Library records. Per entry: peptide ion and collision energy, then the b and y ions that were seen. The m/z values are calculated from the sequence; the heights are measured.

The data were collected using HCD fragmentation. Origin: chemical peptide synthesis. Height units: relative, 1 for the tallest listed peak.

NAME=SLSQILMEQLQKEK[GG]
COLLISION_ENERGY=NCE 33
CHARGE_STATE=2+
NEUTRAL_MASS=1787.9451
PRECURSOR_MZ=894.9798
| Product m/z | Rel. Int. | annotation |
| ----- | ----- | ----- |
| 201.12 | 0.520 | b2 |
| 261.16 | 0.360 | y1 |
| 288.16 | 0.130 | b3 |
| 390.20 | 0.160 | y2 |
| 416.21 | 0.390 | b4 |
| 518.29 | 0.770 | y3 |
| 529.30 | 0.370 | b5 |
| 642.38 | 0.150 | b6 |
| 646.35 | 0.300 | y4 |
| 759.44 | 0.320 | y5 |
| 773.42 | 0.080 | b7 |
| 794.92 | 0.060 | y12²⁺ |
| 887.49 | 0.260 | y6 |
| 902.47 | 0.080 | b8 |
| 1016.54 | 0.510 | y7 |
| 1030.52 | 0.070 | b9 |
| 1143.61 | 0.050 | b10 |
| 1147.58 | 0.840 | y8 |
| 1260.66 | 1.000 | y9 |
| 1373.75 | 0.330 | y10 |
| 1528.80 | 0.060 | b13 |
| 1588.84 | 0.060 | y12 |
END

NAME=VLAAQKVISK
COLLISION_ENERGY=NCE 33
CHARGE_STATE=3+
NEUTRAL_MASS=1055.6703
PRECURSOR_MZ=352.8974
| Product m/z | Rel. Int. | annotation |
| ----- | ----- | ----- |
| 147.11 | 0.600 | y1 |
| 213.16 | 0.270 | b2 |
| 234.14 | 1.000 | y2 |
| 284.20 | 0.060 | b3 |
| 347.23 | 0.490 | y3 |
| 351.73 | 0.080 | y6²⁺ |
| 387.25 | 0.330 | y7²⁺ |
| 422.77 | 0.350 | y8²⁺ |
| 446.30 | 0.450 | y4 |
| 479.31 | 0.080 | y9²⁺ |
| 574.39 | 0.620 | y5 |
| 611.39 | 0.240 | b6 |
| 702.45 | 0.420 | y6 |
| 773.49 | 0.350 | y7 |
| 844.53 | 0.150 | y8 |
END

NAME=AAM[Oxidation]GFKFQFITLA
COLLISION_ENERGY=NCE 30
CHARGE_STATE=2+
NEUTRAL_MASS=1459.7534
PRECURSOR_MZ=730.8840
| Product m/z | Rel. Int. | annotation |
| ----- | ----- | ----- |
| 143.08 | 0.220 | b2 |
| 203.14 | 0.720 | y2 |
| 290.12 | 0.210 | b3 |
| 304.19 | 0.290 | y3 |
| 347.14 | 0.130 | b4 |
| 449.22 | 0.230 | b8²⁺ |
| 494.21 | 0.390 | b5 |
| 522.75 | 0.560 | b9²⁺ |
| 557.82 | 0.120 | y9²⁺ |
| 579.29 | 0.120 | b10²⁺ |
| 622.30 | 0.110 | b6 |
| 629.82 | 0.620 | b11²⁺ |
| 686.36 | 0.070 | b12²⁺ |
| 769.37 | 0.210 | b7 |
| 897.43 | 0.670 | b8 |
| 1044.50 | 1.000 | b9 |
| 1114.63 | 0.120 | y9 |
| 1157.58 | 0.290 | b10 |
| 1171.65 | 0.060 | y10 |
| 1258.63 | 0.220 | b11 |
END